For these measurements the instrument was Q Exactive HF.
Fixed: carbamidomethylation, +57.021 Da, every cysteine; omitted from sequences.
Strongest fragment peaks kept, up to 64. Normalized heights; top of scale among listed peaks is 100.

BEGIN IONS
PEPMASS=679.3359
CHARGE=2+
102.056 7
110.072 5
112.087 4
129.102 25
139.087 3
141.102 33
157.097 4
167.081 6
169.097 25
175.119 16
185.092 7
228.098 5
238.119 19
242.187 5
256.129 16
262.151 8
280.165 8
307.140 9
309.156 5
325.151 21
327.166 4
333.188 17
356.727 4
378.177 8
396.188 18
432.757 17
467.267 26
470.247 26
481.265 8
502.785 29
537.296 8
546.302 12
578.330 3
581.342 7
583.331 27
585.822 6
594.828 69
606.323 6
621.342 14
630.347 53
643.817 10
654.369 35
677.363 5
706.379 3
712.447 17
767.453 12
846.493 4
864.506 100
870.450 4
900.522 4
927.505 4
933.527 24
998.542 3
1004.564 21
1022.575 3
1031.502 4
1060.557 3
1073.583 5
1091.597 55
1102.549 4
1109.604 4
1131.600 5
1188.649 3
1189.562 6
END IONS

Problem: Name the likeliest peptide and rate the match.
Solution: APSAS[Phospho]PLALHASR
Certainty: almost certain, 99%

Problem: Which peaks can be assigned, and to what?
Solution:
110.072 Imm-H
112.087 Imm-R-NH3
141.102 a2
157.097 PS-CO internal
167.081 PS-H2O internal
169.097 b2
175.119 y1
185.092 PS internal
238.119 b3-H2O
256.129 b3
262.151 y2
309.156 b4-H2O
327.166 b4
333.188 y3
396.188 b5-H3PO4
432.757 y8++
467.267 y9-H3PO4++
470.247 y4
502.785 y10-H3PO4++
546.302 y11-H3PO4++
583.331 y5
594.828 y12-H3PO4++
606.323 b7-H3PO4
630.347 precursor-H3PO4++
643.817 y12++
654.369 y6
677.363 b8-H3PO4
767.453 y7
846.493 y8-H2O
864.506 y8
927.505 b10-H3PO4
933.527 y9-H3PO4
998.542 b11-H3PO4
1004.564 y10-H3PO4
1031.502 y9
1091.597 y11-H3PO4
1102.549 y10
1188.649 y12-H3PO4
1189.562 y11

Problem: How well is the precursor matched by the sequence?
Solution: +1.6 ppm, based on a calculated m/z of 679.3348.

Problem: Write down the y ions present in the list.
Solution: y1, y2, y3, y4, y5, y6, y7, y8, y9, y10, y11 and y12.

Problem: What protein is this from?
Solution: MICAL-like protein 1 (MICALL1, Q8N3F8), residues 482 to 494.